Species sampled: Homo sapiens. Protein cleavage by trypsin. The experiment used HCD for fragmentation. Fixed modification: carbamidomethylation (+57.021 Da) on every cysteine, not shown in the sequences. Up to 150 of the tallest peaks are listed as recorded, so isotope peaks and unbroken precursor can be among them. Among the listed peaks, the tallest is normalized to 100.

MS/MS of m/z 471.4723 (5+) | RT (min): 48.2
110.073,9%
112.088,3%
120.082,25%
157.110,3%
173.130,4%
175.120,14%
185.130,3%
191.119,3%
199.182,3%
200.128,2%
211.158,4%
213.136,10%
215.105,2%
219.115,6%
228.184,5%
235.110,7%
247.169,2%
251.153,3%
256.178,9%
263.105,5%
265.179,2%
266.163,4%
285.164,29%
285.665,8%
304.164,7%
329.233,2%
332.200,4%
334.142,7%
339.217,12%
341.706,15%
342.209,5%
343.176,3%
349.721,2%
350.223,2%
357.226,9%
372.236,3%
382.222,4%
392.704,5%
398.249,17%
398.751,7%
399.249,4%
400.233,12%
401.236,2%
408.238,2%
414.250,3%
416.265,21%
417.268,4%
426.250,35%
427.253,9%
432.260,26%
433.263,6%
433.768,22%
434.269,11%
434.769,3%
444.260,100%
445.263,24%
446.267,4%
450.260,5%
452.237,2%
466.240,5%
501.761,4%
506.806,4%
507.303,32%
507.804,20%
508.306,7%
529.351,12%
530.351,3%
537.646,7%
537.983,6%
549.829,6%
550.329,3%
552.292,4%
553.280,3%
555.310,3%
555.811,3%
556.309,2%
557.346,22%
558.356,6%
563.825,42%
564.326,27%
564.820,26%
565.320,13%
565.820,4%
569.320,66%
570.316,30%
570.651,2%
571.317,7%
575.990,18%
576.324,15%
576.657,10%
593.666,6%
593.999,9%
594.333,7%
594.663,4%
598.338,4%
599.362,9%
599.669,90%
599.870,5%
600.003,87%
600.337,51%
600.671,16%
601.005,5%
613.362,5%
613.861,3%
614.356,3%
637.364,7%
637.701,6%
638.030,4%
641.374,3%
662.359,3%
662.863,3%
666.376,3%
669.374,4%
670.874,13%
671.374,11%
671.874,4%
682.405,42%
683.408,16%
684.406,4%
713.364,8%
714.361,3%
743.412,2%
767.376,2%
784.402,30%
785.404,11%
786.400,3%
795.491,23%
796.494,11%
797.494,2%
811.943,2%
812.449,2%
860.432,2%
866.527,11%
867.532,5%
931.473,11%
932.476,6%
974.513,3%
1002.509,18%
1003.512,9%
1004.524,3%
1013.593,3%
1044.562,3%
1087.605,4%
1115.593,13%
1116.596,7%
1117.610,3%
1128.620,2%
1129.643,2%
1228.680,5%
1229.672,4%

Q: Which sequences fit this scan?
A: RVTSIADRLNVDFALIHKER - 0.99

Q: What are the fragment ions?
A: 110.073 = H immonium, 112.088 = R-NH3 immonium, 120.082 = F immonium, 157.110 = y(1)-H2O, 175.120 = y(1), 185.130 = IA internal, 191.119 = FA-CO internal, 215.105 = VD internal, 219.115 = FA internal, 228.184 = a(2), 235.110 = DF-CO internal, 251.153 = IH internal, 256.178 = b(2), 263.105 = DF internal, 266.163 = HK internal, 285.164 = y(4)++, 285.665 = y(4)++ 13C, 304.164 = y(2), 329.233 = a(3), 332.200 = FAL internal, 334.142 = DFA internal, 339.217 = b(3)-H2O, 341.706 = y(5)++, 342.209 = y(5)++ 13C, 343.176 = ADR internal, 357.226 = b(3), 398.249 = y(6)++, 398.751 = y(6)++ 13C, 399.249 = y(6)++ 13C2, 414.250 = y(3)-H2O, 416.265 = a(4), 417.268 = a(4) 13C, 426.250 = b(4)-H2O, 427.253 = b(4)-H2O 13C, 432.260 = y(3), 433.263 = y(3) 13C, 433.768 = y(7)++, 434.269 = y(7)++ 13C, 434.769 = y(7)++ 13C2, 444.260 = b(4), 445.263 = b(4) 13C, 446.267 = b(4) 13C2, 450.260 = b(8)++, 506.806 = b(9)++, 507.303 = y(8)++, 507.804 = y(8)++ 13C, 508.306 = y(8)++ 13C2, 529.351 = a(5), 530.351 = a(5) 13C, 537.646 = y(13)+++, 537.983 = y(13)+++ 13C, 552.292 = y(4)-NH3, 555.310 = b(10)-NH3++, 555.811 = y(9)-H2O++, 556.309 = y(9)-H2O++ 13C, 557.346 = b(5), 563.825 = b(10)++, 564.326 = b(10)++ 13C, 564.820 = y(9)++, 565.320 = y(9)++ 13C, 565.820 = y(9)++ 13C2, 569.320 = y(4), 575.990 = y(14)+++, 576.324 = y(14)+++ 13C, 576.657 = y(14)+++ 13C2, 599.669 = y(15)+++, 600.003 = y(15)+++ 13C, 600.337 = y(15)+++ 13C2, 600.671 = y(15)+++ 13C3, 613.362 = b(11)++, 613.861 = b(11)++ 13C, 637.364 = y(16)+++, 637.701 = y(16)+++ 13C, 638.030 = y(16)+++ 13C2, 662.359 = b(12)-NH3++, 662.863 = y(11)-NH3++, 666.376 = y(17)+++, 670.874 = b(12)++, 671.374 = b(12)++ 13C, 671.874 = b(12)++ 13C2, 682.405 = y(5), 683.408 = y(5) 13C, 684.406 = y(5) 13C2, 743.412 = b(7), 795.491 = y(6), 796.494 = y(6) 13C, 797.494 = y(6) 13C2, 866.527 = y(7), 867.532 = y(7) 13C, 1013.593 = y(8), 1128.620 = y(9)

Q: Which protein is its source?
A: Ribose-phosphate pyrophosphokinase 1 (PRPS1, P60891), residues 177 to 196.

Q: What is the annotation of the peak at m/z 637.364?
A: m/z 637.364 represents y(16)+++, namely the last 16 residues (IADRLNVDFALIHKER), charge 3+.